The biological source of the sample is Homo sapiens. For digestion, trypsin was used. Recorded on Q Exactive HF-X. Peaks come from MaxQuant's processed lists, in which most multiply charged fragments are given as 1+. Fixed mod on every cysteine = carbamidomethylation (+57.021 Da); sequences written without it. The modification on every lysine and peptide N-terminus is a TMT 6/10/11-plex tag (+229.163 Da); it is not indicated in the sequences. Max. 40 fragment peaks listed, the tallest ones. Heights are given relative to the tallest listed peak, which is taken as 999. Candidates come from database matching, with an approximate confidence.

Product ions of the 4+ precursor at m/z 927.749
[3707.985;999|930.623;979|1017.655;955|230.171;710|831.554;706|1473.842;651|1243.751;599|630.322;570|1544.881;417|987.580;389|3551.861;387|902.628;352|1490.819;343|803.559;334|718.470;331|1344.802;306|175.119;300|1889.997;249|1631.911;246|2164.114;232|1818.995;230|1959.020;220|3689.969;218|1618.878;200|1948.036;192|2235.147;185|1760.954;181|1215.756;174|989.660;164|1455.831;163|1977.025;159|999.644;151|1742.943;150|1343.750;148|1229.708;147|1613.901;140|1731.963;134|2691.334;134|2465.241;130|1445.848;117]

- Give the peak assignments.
  y1 175.12, y6 630.32, y7 987.58, y9 1229.71, y10 1343.75, y11 1490.82, y12 1618.88, y13 1731.96, y14 1819.00, y15 1948.04, y17 2164.11, y18 2235.15, y20 2465.24, y22 2691.33, b2 718.47, b3 831.55, b4 930.62, b5 1017.66, b7 1243.75, b8 1344.80, b9 1473.84, b10 1544.88, b11 1631.91, b12 1760.95, b13 1890.00, b14 1977.03, b5-H2O 999.64, b9-H2O 1455.83, b11-H2O 1613.90, b12-H2O 1742.94, b14-H2O 1959.02, a3 803.56, a4 902.63, a5 989.66, a7 1215.76, a9 1445.85, prec 3707.99, whole tag 230.17

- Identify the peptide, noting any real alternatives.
  MKLVSPETEASEESLQFNLEKPATGER
P(correct): 0.99

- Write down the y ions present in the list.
  y1, y6, y7, y9, y10, y11, y12, y13, y14, y15, y17, y18, y20 and y22.

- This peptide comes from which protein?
  TP53-binding protein 1 (TP53BP1, Q12888), residues 989 to 1015.